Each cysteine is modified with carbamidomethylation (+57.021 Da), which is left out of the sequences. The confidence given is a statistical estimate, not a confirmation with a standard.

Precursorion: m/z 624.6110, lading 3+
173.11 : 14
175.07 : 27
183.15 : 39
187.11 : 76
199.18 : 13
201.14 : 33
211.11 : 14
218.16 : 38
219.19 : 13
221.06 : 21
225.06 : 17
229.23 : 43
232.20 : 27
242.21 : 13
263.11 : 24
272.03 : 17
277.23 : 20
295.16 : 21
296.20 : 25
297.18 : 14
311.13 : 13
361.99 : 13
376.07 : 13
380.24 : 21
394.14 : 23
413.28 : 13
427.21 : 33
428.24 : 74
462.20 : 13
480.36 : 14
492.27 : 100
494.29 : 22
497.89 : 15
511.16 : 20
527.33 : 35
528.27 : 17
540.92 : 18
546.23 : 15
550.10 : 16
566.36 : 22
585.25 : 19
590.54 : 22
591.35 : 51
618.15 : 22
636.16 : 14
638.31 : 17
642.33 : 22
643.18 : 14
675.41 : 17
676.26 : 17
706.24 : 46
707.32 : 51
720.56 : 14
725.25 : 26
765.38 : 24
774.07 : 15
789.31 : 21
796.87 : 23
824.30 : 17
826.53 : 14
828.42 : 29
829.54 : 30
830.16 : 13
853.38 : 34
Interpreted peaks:
175.07,y1+
232.20,y2+
492.27,y4+
591.35,y5+
296.20,y5++
706.24,y6+
853.38,y7+
427.21,y7++
229.23,b2+
675.41,b6+
211.11,b2-H2O+
201.14,a2+
Best hit: LDLM[+15.9949]DAGTDAM[+15.9949]DVLM[+15.9949]GR (secure, 99%)
Formula: C74H126N20O30S3
Calculated mass: 1870.8111 Da
Error: +0.0 ppm
Protein: Dynamin-1-like protein (DNM1L, O00429)
Position in protein: 217-233
Species: Homo sapiens
Precursor neutral mass: 1870.811 Da
Order taken from the database: L1-D2, L3-A6, G7-A10, L14-M15

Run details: Material from Homo sapiens was analysed. Sample details: material: purified recombinant Drp1 protein; extract: in-gel trypsin digest. The instrument in this experiment was Orbitrap Fusion. The fragment scans are low resolution (about ±0.5 m/z).